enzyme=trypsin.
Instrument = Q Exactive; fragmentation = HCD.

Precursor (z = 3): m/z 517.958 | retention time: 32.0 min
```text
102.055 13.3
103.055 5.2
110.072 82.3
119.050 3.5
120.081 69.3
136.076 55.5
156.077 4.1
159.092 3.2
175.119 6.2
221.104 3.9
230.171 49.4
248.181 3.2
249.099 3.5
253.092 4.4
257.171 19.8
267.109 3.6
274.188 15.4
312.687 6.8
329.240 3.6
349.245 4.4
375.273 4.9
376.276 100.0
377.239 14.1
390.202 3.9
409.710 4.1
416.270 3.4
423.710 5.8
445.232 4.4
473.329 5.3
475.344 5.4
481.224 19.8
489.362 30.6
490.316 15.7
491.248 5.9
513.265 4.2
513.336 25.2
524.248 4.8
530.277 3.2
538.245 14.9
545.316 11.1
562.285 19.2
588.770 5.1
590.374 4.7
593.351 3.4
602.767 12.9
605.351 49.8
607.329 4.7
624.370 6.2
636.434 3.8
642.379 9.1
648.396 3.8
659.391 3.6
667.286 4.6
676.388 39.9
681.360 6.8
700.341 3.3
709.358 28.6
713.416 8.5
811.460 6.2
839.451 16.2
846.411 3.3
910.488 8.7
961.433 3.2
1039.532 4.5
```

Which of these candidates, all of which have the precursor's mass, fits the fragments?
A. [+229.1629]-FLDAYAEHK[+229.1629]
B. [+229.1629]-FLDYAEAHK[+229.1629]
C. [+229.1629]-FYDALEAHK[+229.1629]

It's A: [+229.1629]-FLDAYAEHK[+229.1629]. Per candidate, the matched b and y ions number 11 for A, 9 for B and 7 for C.

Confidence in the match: 99%
Fragment matches: 102.06: immonium E, 110.07: immonium H, 120.08: immonium F, 136.08: immonium Y, 230.17: tag ion, 249.10: internal-EH-H2O, 257.17: y2^2+, 267.11: internal-EH, 312.69: y3-H2O^2+, 349.25: a1, 376.28: y1, 377.24: b1, 513.34: y2, 605.35: b3, 624.37: y3-H2O, 642.38: y3, 648.40: a4, 676.39: b4, 713.42: y4, 811.46: a5, 839.45: b5, 910.49: b6, 1039.53: b7